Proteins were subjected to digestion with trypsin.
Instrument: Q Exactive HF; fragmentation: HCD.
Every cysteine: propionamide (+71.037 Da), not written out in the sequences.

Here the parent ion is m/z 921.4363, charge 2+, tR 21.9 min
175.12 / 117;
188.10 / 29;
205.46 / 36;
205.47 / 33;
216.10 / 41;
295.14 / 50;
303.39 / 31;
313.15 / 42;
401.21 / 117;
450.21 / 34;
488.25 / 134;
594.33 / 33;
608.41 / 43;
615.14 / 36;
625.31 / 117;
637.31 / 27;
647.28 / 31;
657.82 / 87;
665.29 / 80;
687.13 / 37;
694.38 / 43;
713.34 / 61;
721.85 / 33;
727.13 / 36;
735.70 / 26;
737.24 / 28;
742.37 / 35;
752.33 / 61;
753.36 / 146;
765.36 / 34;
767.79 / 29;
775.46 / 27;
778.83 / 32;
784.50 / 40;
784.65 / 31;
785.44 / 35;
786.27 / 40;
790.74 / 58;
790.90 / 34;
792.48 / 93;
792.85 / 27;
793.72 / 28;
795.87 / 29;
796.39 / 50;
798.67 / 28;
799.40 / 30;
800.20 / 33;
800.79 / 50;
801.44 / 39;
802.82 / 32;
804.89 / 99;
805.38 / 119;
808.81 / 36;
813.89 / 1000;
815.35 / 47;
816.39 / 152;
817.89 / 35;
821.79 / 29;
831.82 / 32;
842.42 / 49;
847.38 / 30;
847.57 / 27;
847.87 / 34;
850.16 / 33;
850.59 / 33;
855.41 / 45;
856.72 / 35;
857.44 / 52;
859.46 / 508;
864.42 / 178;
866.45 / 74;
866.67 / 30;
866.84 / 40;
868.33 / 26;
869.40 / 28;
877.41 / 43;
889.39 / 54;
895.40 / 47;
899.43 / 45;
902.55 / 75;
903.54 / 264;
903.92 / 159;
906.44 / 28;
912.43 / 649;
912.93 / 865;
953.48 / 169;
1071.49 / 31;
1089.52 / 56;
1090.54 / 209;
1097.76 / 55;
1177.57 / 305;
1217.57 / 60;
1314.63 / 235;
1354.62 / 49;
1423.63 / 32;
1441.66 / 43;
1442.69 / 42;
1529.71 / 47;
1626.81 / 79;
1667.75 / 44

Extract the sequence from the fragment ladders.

Converting the precursor at m/z 921.4363 (2+) to neutral mass gives 1840.858 Da.

Reading the y ions from the C-terminus, with water plus a proton (19.018) as the start:
y1 175.12: +156.10 = R
y3 401.21: +226.09 = perhaps E + P (order unknown)
y4 488.25: +87.04 = S
y5 625.31: +137.06 = H
y6 753.36: +128.05 = Q
y7 866.45: +113.09 = L/I
y8 953.48: +87.03 = S
y9 1090.54: +137.06 = H
y10 1177.57: +87.03 = S
y11 1314.63: +137.06 = H
y12 1442.69: +128.06 = Q
y13 1529.71: +87.02 = S
From the last y ion to the whole peptide (MH+): 312.16 = an unresolved gap

In the b series, reading runs from the N-terminus and begins at a proton (1.007):
b2 216.10: +215.09 = perhaps N + T, or Q + S (order unknown)
b3 313.15: +97.05 = P
b 665.29: +352.14 = an unresolved gap
b 752.33: +87.04 = S
b 889.39: +137.06 = H
b 1089.52: +200.13 = perhaps L/I + S, or T + V (order unknown)
b 1217.57: +128.05 = Q
b 1354.62: +137.05 = H
b 1441.66: +87.04 = S
b 1667.75: +226.09 = perhaps E + P (order unknown)
Between the last b ion and the whole peptide (MH+ - H2O): 156.10 = R

Partial sequence: <gap 215.09>PSQHSHSLQHS<gap 226.09>R. Mass does not tell L from I, so L stands for either.

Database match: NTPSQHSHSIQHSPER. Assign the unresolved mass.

- NT: calculated 215.091, observed 215.09
- PE: calculated 226.095, observed 226.09
Total: 1840.856 Da calculated, 1840.858 Da from the precursor.

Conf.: 99%
Matched peaks:
mz,ion
175.12,y1
188.10,a2
216.10,b2
295.14,b3-H2O
313.15,b3
401.21,y3
450.21,int(PSQH)
488.25,y4
625.31,y5
637.31,a6
647.28,b6-H2O
657.82,y11++
665.29,b6
713.34,y12-NH3++
721.85,y12++
752.33,b7
753.36,y6
765.36,y13++
804.89,y14-H2O++
805.38,y14-NH3++
813.89,y14++
855.41,y15-H2O++
864.42,y15++
866.45,y7
889.39,b8
912.43,precursor-H2O++
912.93,precursor-NH3++
953.48,y8
1071.49,b10-H2O
1089.52,b10
1090.54,y9
1177.57,y10
1217.57,b11
1314.63,y11
1354.62,b12
1423.63,b13-H2O
1441.66,b13
1442.69,y12
1529.71,y13
1667.75,b15